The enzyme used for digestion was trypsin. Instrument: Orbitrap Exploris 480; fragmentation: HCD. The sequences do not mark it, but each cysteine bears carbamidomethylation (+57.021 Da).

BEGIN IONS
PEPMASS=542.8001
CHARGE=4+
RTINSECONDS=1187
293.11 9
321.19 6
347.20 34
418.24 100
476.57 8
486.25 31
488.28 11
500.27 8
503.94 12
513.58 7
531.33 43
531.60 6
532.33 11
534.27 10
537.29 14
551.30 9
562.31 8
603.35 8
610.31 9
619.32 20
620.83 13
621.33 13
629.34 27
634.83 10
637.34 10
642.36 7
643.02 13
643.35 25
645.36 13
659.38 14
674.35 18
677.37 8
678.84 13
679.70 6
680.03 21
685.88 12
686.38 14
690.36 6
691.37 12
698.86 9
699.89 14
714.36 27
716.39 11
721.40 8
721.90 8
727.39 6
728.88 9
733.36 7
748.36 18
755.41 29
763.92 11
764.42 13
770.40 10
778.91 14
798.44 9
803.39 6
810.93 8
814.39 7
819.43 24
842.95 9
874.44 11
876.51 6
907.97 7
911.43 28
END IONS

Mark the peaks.
321.19 [y6-H2O++]; 347.20 [y3+]; 418.24 [y4+]; 503.94 [b13+++]; 531.33 [y5+]; 562.31 [y15+++]; 620.83 [y11-NH3++]; 621.33 [y11-NH3++ isotope]; 629.34 [y11++]; 642.36 [y6-NH3+]; 643.02 [y17+++]; 643.35 [y17+++ isotope]; 659.38 [y6+]; 677.37 [y12-NH3++]; 685.88 [y12++]; 686.38 [y12++ isotope]; 691.37 [b12++]; 721.40 [y13++]; 721.90 [y13++ isotope]; 727.39 [b6+]; 755.41 [b13++]; 770.40 [y14-NH3++]; 778.91 [y14++]; 798.44 [b7+]; 810.93 [b14-NH3++]; 819.43 [b14++]; 842.95 [y15++]

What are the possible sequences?
LQIEKDALARNEQQLATAR
Certainty: confident, 99%
Probably mixed in: TAYEMALER, charge 2, m/z 542.26; its peaks: 488.28 [y4+]; 619.32 [y5+]; 748.36 [y6+]; 911.43 [y7+]